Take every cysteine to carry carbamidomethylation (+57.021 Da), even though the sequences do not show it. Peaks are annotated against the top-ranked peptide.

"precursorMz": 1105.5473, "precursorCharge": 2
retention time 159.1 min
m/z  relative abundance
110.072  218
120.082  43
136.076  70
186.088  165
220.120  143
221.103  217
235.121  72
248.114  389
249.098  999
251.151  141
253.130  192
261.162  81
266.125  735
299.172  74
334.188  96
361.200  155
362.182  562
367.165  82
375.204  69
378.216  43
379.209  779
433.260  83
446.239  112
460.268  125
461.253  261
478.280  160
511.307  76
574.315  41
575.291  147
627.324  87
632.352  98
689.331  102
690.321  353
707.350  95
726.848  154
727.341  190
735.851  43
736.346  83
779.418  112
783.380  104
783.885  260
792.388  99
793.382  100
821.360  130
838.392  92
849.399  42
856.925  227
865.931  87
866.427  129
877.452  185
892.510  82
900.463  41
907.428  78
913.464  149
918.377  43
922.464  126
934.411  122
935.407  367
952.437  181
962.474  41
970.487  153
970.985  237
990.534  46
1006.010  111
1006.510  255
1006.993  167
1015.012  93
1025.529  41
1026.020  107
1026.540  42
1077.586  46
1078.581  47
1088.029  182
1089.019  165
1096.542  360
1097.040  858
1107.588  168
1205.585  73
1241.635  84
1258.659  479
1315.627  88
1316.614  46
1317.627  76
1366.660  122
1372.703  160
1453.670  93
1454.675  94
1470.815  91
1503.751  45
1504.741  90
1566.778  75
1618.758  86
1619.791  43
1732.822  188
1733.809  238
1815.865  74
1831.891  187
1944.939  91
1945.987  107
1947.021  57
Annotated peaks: 367.17 = y3 +NAY; 627.32 = y5 +FI; 877.45 = y7 +HL; 990.53 = y8 +L; 1258.66 = y11 +PGN; 1372.70 = y12 +N; 1503.75 = y13 +M; 1618.76 = y14 +D; 1732.82 = y15 +N; 1831.89 = y16 +V; 1944.94 = y17 +I; 266.13 = b2 +QH; 379.21 = b3 +I; 478.28 = b4 +V; 707.35 = b6 +ND; 838.39 = b7 +M; 952.44 = b8 +N; 735.85 = b13(2+); 792.39 = b14(2+) +L; 865.93 = b15(2+) +F; 922.46 = b16(2+) +I; 1015.01 = b18(2+) +NA; 1241.64 = y11-NH3; 907.43 = y16-H2O(2+); 248.11 = b2-H2O; 249.10 = b2-NH3; 361.20 = b3-H2O; 362.18 = b3-NH3; 460.27 = b4-H2O; 461.25 = b4-NH3; 574.32 = b5-H2O; 575.29 = b5-NH3; 689.33 = b6-H2O; 690.32 = b6-NH3; 821.36 = b7-NH3; 934.41 = b8-H2O; 935.41 = b8-NH3; 1315.63 = b12-H2O; 1316.61 = b12-NH3; 1453.67 = b13-NH3; 726.85 = b13-H2O(2+); 727.34 = b13-NH3(2+); 1566.78 = b14-NH3; 783.38 = b14-H2O(2+); 783.89 = b14-NH3(2+); 856.93 = b15-H2O(2+); 913.46 = b16-H2O(2+); 970.49 = b17-H2O(2+); 970.99 = b17-NH3(2+); 1006.01 = b18-H2O(2+); 1006.51 = b18-NH3(2+); 1096.54 = p-H2O(2+); 1097.04 = p-NH3(2+); 186.09 = internal NA; 251.15 = internal HI; 261.16 = internal LF; 299.17 = internal INA; 375.20 = internal FIN; 446.24 = internal FINA; 511.31 = internal LHLF; 632.35 = internal PGNLHL; 110.07 = immonium H; 120.08 = immonium F; 136.08 = immonium Y; 866.43 = b15(2+) isotope; 1454.68 = b13-NH3 isotope
Peptide candidates:
1. QHIVNDMNPGNLHLFINAY (99%)
Calculated mass: 2209.0739 Da; Error: +2.8 ppm; Bonds covered: 14 of 18; Organism: Homo sapiens; Observed mass: 2209.080 Da; Order not fixed by the main ion series: Q1-H2, P9-N11, N17-A18

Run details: The origin of the sample is Homo sapiens. The sample: material: prostate tissue (FFPE radical prostatectomy); extract: whole cell protein extract, SAX fractionated; method: Super-SILAC spike-in reference, Q Exactive. Frag. method: HCD.